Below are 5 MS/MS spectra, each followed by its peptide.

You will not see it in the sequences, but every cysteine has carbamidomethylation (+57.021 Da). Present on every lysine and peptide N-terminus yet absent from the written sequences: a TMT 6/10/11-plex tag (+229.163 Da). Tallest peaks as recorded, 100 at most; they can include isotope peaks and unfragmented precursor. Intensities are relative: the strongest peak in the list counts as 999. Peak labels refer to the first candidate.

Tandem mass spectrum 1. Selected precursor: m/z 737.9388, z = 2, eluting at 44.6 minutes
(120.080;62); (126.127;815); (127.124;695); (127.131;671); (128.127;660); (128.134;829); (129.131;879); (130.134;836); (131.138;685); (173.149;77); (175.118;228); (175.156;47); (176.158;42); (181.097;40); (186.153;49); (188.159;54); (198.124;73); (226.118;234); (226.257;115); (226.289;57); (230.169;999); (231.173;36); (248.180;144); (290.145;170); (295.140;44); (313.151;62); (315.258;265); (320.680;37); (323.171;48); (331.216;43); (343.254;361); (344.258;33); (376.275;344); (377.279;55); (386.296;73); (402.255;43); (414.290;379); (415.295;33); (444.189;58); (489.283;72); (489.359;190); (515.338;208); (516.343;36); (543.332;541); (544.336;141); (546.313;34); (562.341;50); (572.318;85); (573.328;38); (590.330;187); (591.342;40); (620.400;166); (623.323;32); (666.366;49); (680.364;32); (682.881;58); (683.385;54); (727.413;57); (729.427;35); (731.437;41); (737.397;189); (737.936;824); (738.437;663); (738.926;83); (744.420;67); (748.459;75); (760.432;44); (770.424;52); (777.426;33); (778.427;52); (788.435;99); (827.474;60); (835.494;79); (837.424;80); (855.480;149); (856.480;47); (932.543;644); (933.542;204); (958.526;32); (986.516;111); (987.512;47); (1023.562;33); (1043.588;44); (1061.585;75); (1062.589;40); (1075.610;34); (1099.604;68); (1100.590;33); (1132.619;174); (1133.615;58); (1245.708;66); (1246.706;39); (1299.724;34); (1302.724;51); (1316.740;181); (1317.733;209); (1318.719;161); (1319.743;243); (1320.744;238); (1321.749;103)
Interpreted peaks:
376.275: y1
489.359: y2
620.400: y3
748.459: y4
835.494: y5
932.543: y6
1061.585: y7
1132.619: y8
343.254: b1
414.290: b2
543.332: b3
727.413: b5
855.480: b6
986.516: b7
1099.604: b8
731.437: y4-NH3
315.258: a1
386.296: a2
515.338: a3
958.526: a7
729.427: parent-NH3²⁺
737.936: parent²⁺
295.140: int PSQ-H2O
313.151: int PSQ
444.189: int PSQM
230.169: intact tag
126.127: reporter ion
127.124: reporter ion
127.131: reporter ion
128.127: reporter ion
128.134: reporter ion
129.131: reporter ion
130.134: reporter ion
131.138: reporter ion
231.173: intact tag isotope
344.258: b1 isotope
377.279: y1 isotope
415.295: b2 isotope
516.343: a3 isotope
544.336: b3 isotope
738.437: parent²⁺ isotope
856.480: b6 isotope
933.542: y6 isotope
987.512: b7 isotope
1062.589: y7 isotope
1133.615: y8 isotope
Rank 1: LAEPSQMLK
How sure: 99%
PTMs: only the fixed ones; Taxon: Homo sapiens

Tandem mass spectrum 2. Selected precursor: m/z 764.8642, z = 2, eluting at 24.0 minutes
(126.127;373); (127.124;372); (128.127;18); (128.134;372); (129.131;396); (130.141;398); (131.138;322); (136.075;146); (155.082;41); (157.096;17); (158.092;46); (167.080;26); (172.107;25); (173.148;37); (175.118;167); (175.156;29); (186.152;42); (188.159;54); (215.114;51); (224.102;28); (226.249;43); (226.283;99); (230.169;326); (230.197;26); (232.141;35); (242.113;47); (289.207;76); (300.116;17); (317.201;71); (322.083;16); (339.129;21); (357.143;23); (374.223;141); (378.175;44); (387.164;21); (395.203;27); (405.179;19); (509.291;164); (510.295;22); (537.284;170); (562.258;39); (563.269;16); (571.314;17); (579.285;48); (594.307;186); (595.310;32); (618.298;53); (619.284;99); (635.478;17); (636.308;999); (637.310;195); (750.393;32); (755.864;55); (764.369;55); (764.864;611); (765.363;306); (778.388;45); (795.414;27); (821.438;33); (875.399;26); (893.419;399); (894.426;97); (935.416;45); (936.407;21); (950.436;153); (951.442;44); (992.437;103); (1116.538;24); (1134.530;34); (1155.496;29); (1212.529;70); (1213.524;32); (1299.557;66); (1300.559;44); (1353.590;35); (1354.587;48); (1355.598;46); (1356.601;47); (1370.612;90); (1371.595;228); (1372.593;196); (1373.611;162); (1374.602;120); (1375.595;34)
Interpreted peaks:
175.118: y1
232.141: y2
395.203: y3
579.285: y5
636.308: y6
935.416: y9
992.437: y10
1155.496: y11
1212.529: y12
317.201: b1
374.223: b2
537.284: b3
594.307: b4
778.388: b6
893.419: b7
950.436: b8
1134.530: b10
1354.587: b12
158.092: y1-NH3
215.114: y2-NH3
378.175: y3-NH3
562.258: y5-NH3
618.298: y6-H2O
619.284: y6-NH3
875.399: b7-H2O
289.207: a1
509.291: a3
750.393: a6
755.864: parent-H2O²⁺
764.864: parent²⁺
155.082: int GP
224.102: int GPS-H2O
242.113: int GPS
300.116: int PSD
136.075: imm. Y
230.169: intact tag
126.127: reporter ion
127.124: reporter ion
128.127: reporter ion
128.134: reporter ion
129.131: reporter ion
130.141: reporter ion
131.138: reporter ion
510.295: a3 isotope
595.310: b4 isotope
637.310: y6 isotope
765.363: parent²⁺ isotope
894.426: b7 isotope
951.442: b8 isotope
1213.524: y12 isotope
1355.598: b12 isotope
1356.601: b12 2nd isotope
Rank 1: SGYGPSDGPSYGR
How sure: 99%
PTMs: only the fixed ones; Taxon: Homo sapiens

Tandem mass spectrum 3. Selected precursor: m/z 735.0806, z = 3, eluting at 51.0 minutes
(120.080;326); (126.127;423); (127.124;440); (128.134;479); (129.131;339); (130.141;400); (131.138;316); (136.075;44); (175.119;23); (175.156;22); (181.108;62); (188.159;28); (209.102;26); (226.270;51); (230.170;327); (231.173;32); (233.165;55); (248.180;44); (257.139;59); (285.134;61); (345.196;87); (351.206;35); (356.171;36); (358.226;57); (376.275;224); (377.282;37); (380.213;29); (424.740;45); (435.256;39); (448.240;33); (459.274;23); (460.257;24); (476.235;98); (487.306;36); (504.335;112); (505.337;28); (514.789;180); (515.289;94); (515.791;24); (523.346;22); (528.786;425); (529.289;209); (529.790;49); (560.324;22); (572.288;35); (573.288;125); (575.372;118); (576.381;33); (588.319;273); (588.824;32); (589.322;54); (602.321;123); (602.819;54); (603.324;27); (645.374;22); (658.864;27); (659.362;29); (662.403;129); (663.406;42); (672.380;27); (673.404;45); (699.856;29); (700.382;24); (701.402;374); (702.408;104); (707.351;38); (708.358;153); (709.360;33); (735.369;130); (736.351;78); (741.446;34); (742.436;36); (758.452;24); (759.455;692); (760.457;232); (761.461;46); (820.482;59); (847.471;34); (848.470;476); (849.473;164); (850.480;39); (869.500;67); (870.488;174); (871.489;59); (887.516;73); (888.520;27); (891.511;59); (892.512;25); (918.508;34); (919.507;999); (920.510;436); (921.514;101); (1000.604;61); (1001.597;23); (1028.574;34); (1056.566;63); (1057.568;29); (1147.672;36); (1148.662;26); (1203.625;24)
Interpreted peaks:
376.275: y1
504.335: y2
575.372: y3
662.403: y4
759.455: y5
887.516: y6
1000.604: y7
1147.672: y8
358.226: b1
459.274: b2
588.319: b3
701.402: b4
848.470: b5
919.507: b6
1056.566: b7
528.786: b7²⁺
1203.625: b8
602.321: b8²⁺
658.864: b9²⁺
487.306: y2-NH3
645.374: y4-NH3
741.446: y5-H2O
742.436: y5-NH3
869.500: y6-H2O
870.488: y6-NH3
435.256: y6-H2O²⁺
560.324: a3
673.404: a4
891.511: a6
1028.574: a7
181.108: int AH-CO
209.102: int AH
257.139: int HF-CO
285.134: int HF
356.171: int FAH
120.080: imm. F
230.170: intact tag
126.127: reporter ion
127.124: reporter ion
128.134: reporter ion
129.131: reporter ion
130.141: reporter ion
131.138: reporter ion
231.173: intact tag isotope
377.282: y1 isotope
505.337: y2 isotope
529.289: b7²⁺ isotope
529.790: b7²⁺ 2nd isotope
589.322: b3 isotope
602.819: b8²⁺ isotope
603.324: b8²⁺ 2nd isotope
659.362: b9²⁺ isotope
663.406: y4 isotope
702.408: b4 isotope
760.457: y5 isotope
761.461: y5 2nd isotope
849.473: b5 isotope
850.480: b5 2nd isotope
871.489: y6-NH3 isotope
888.520: y6 isotope
892.512: a6 isotope
920.510: b6 isotope
921.514: b6 2nd isotope
1057.568: b7 isotope
Rank 1: QTELFAHFIQPSAQK
How sure: 99%
PTMs: only the fixed ones; Taxon: Homo sapiens

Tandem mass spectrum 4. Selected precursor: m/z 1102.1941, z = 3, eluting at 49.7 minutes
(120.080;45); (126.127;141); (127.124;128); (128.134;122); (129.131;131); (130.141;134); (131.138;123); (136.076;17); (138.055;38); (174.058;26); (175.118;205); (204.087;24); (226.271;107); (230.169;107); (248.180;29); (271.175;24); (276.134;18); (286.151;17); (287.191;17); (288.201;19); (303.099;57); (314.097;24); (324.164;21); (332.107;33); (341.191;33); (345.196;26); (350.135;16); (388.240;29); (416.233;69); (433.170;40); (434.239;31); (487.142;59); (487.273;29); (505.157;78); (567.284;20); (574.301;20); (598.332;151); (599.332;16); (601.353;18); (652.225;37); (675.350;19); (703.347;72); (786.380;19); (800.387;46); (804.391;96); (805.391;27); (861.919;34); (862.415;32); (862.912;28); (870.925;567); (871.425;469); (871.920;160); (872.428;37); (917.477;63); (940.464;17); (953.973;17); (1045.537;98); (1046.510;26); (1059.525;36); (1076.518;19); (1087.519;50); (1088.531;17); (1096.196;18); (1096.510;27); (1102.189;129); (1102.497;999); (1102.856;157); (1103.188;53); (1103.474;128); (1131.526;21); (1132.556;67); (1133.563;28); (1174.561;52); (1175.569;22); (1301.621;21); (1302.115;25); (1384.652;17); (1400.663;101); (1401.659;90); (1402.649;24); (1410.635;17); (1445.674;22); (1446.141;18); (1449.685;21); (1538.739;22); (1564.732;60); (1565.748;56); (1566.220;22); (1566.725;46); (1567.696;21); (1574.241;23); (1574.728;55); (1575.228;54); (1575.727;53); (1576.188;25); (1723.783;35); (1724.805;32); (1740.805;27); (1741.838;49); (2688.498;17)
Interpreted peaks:
175.118: y1
940.464: y7
1087.519: y8
1174.561: y9
1400.663: y11
870.925: y14²⁺
1301.621: y22²⁺
287.191: b1
416.233: b2
487.273: b3
574.301: b4
703.347: b5
804.391: b6
917.477: b7
1045.537: b8
1132.556: b9
1449.685: b12
1564.732: b13
1384.652: b23²⁺
286.151: y2-NH3
324.164: y5-H2O²⁺
1538.739: y12-H2O
861.919: y14-H2O²⁺
786.380: b6-H2O
388.240: a2
675.350: a5
1096.196: parent-H2O³⁺
1096.510: parent-NH3³⁺
1102.189: parent³⁺
276.134: int FQ
341.191: int PSR
433.170: int PGYD
567.284: int PSRPE
120.080: imm. F
136.076: imm. Y
230.169: intact tag
126.127: reporter ion
127.124: reporter ion
128.134: reporter ion
129.131: reporter ion
130.141: reporter ion
131.138: reporter ion
805.391: b6 isotope
862.415: y14-H2O²⁺ isotope
862.912: y14-H2O²⁺ 2nd isotope
871.425: y14²⁺ isotope
871.920: y14²⁺ 2nd isotope
872.428: y14²⁺ 3rd isotope
1088.531: y8 isotope
1133.563: b9 isotope
1175.569: y9 isotope
1302.115: y22²⁺ isotope
1401.659: y11 isotope
1565.748: b13 isotope
Rank 1: GEASETLQSPGYDPSRPESFFQQSFQR
How sure: 99%
PTMs: only the fixed ones; Taxon: Homo sapiens

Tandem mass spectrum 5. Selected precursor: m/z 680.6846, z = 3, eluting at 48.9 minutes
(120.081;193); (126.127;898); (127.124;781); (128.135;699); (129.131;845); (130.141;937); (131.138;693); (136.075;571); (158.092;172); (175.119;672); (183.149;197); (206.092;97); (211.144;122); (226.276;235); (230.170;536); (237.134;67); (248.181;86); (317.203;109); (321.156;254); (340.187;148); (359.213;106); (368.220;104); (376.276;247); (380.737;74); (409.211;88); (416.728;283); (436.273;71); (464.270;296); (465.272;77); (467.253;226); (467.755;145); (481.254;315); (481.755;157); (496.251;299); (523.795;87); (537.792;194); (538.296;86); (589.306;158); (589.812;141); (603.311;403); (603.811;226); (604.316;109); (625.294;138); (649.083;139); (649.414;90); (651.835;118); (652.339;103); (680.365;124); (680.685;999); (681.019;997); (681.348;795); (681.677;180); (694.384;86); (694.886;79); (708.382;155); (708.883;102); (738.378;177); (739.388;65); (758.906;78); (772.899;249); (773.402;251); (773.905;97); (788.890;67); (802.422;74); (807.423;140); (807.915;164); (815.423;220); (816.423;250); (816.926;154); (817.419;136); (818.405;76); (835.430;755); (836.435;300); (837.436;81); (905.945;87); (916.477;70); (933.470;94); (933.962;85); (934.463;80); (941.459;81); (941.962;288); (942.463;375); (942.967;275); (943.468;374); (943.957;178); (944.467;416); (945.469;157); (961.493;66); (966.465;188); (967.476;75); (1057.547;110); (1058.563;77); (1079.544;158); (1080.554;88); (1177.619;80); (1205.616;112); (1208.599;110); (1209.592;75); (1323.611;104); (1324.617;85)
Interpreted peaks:
175.119: y1
409.211: y3
496.251: y4
625.294: y5
738.378: y6
835.430: y7
966.465: y8
1079.544: y9
1208.599: y10
1323.611: y11
788.890: y13²⁺
317.203: b1
464.270: b2
359.213: b4²⁺
416.728: b5²⁺
961.493: b6
481.254: b6²⁺
537.792: b7²⁺
1205.616: b8
603.311: b8²⁺
651.835: b9²⁺
708.382: b10²⁺
772.899: b11²⁺
816.423: b12²⁺
933.470: b14²⁺
158.092: y1-NH3
321.156: y2-NH3
818.405: y7-NH3
815.423: b5-NH3
944.467: b6-NH3
1057.547: b7-NH3
807.423: b12-H2O²⁺
807.915: b12-NH3²⁺
436.273: a2
1177.619: a8
680.685: parent³⁺
183.149: int PL-CO
211.144: int PL
340.187: int PLE
120.081: imm. F
136.075: imm. Y
230.170: intact tag
126.127: reporter ion
127.124: reporter ion
128.135: reporter ion
129.131: reporter ion
130.141: reporter ion
131.138: reporter ion
465.272: b2 isotope
481.755: b6²⁺ isotope
538.296: b7²⁺ isotope
603.811: b8²⁺ isotope
604.316: b8²⁺ 2nd isotope
652.339: b9²⁺ isotope
681.019: parent³⁺ isotope
681.348: parent³⁺ 2nd isotope
681.677: parent³⁺ 3rd isotope
708.883: b10²⁺ isotope
739.388: y6 isotope
773.402: b11²⁺ isotope
773.905: b11²⁺ 2nd isotope
816.926: b12²⁺ isotope
836.435: y7 isotope
837.436: y7 2nd isotope
945.469: b6-NH3 isotope
967.476: y8 isotope
1080.554: y9 isotope
1209.592: y10 isotope
1324.617: y11 isotope
Rank 1: SFPRDELMPLESAYR
How sure: 99%
PTMs: only the fixed ones; Taxon: Homo sapiens

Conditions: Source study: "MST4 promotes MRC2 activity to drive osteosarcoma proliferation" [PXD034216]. organism=Homo sapiens. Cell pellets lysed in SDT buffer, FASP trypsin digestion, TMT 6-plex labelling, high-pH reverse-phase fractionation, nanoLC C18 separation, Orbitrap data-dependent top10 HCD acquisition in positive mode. Conditions of this sample: strain: SaOS-2; material: osteosarcoma cells; tmt mix: MST4 overexpression and empty vector control, three replicates each. Enzyme: trypsin. The instrument in this experiment was Orbitrap Fusion; ions were fragmented by HCD.